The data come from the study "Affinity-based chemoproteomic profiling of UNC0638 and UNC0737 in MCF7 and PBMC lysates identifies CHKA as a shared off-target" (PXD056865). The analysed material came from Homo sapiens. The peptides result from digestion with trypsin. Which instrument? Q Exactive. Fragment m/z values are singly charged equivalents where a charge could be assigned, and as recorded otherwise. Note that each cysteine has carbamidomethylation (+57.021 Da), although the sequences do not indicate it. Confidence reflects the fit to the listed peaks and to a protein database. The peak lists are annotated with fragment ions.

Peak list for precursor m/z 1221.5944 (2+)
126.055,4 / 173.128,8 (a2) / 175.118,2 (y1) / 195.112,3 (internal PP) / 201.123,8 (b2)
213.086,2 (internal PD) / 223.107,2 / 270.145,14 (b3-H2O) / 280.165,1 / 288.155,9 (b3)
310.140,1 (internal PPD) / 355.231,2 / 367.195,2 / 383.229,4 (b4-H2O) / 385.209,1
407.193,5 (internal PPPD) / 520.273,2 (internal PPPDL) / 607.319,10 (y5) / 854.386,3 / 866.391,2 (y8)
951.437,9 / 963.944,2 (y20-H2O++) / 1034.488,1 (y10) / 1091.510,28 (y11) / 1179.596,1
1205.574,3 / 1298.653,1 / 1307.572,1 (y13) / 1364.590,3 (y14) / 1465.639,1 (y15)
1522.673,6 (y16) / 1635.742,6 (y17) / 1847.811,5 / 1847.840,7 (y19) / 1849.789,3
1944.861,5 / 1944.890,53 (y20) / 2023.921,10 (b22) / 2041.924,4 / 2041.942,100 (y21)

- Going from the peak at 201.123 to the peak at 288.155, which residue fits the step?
  The gap is 87.032, which matches serine (S), residue mass 87.032.

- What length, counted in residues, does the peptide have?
  The peptide is 25 residues long.

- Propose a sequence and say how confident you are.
  TVSLPPPDLGTGTDGPAGSDTSPFR
Reliability: secure

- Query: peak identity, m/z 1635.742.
  The annotation at m/z 1635.742 is y17, which stands for the last 17 residues (LGTGTDGPAGSDTSPFR), charge 1+.